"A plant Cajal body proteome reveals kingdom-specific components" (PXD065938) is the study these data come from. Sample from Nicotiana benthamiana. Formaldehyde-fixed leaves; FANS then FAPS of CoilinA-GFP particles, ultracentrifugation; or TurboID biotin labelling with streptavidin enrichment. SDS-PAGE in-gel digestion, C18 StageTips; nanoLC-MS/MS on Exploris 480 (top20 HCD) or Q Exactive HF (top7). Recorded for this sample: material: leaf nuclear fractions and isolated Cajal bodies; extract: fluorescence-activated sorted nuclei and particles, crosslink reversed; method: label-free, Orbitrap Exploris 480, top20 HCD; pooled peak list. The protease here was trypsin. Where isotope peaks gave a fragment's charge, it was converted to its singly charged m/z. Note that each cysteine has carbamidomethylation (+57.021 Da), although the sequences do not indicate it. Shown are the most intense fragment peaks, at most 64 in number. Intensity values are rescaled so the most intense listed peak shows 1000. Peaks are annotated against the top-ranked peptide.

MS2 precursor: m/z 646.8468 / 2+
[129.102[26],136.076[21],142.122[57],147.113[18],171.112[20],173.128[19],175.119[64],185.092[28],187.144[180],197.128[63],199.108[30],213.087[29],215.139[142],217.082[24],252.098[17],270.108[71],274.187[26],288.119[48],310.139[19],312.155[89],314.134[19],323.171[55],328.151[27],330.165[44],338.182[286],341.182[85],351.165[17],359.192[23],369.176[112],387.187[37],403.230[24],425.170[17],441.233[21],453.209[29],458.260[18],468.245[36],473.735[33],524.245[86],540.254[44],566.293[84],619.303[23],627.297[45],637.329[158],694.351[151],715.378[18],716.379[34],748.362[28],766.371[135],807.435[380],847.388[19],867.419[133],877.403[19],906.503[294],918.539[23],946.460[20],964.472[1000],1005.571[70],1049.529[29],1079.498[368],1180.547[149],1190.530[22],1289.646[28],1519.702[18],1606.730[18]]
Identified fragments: none
Possible identities: no reliable match